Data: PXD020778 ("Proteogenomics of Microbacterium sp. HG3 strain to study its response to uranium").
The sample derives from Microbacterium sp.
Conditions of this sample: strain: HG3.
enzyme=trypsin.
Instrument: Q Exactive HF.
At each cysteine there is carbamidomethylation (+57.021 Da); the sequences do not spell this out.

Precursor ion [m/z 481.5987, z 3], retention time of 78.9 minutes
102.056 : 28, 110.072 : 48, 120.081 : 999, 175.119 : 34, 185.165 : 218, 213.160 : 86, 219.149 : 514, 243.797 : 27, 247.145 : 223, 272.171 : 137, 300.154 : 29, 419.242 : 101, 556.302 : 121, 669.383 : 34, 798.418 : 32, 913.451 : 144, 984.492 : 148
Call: FVVLADELHFPR
Reliability: secure
Also possible: -
Mods: none | Elemental formula: C69H103N17O17 | Error: +1.7 ppm | Share of listed intensity explained: 99% | Observed mass: 1441.774 Da
Marked peaks: 102.06 E immonium, 110.07 H immonium, 120.08 F immonium, 175.12 y_1, 185.17 int. VL-CO, 213.16 int. VL, 219.15 a_2, 247.15 b_2, 272.17 y_2, 300.15 int. LAD, 419.24 y_3, 556.30 y_4, 669.38 y_5, 798.42 y_6, 913.45 y_7, 984.49 y_8